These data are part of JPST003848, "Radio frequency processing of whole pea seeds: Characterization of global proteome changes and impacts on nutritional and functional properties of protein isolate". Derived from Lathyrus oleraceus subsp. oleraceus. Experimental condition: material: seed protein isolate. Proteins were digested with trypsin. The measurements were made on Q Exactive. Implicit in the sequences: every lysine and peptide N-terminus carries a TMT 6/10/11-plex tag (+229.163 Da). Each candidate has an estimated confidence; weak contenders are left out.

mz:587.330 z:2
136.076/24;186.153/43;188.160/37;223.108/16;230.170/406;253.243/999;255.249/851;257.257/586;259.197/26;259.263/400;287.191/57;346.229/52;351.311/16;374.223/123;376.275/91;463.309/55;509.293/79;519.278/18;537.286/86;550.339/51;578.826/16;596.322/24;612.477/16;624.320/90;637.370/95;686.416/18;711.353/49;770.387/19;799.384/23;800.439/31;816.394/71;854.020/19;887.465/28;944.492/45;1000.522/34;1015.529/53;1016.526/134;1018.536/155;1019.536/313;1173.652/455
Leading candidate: GSYSSSK
Estimated probability: 99%
Competing matches: n/a
Elemental formula: C45[13C]8H86N10[15N]2O17
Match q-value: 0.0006
Source protein: Beta-galactosidase (KIW84_076119, A0A9D4VVH3)
Protein's organism: Pisum sativum
Neutral mass: 1172.645 Da
Order not fixed by the main ion series: none
Fragment ions:
136.076,imm. Y
230.170,tag ion
259.197,a1
287.191,b1
346.229,a2
374.223,b2
376.275,y1
463.309,y2
509.293,a3
519.278,b3-H2O
537.286,b3
550.339,y3
596.322,a4
624.320,b4
637.370,y4
711.353,b5
800.439,y5
887.465,y6
1173.652,precursor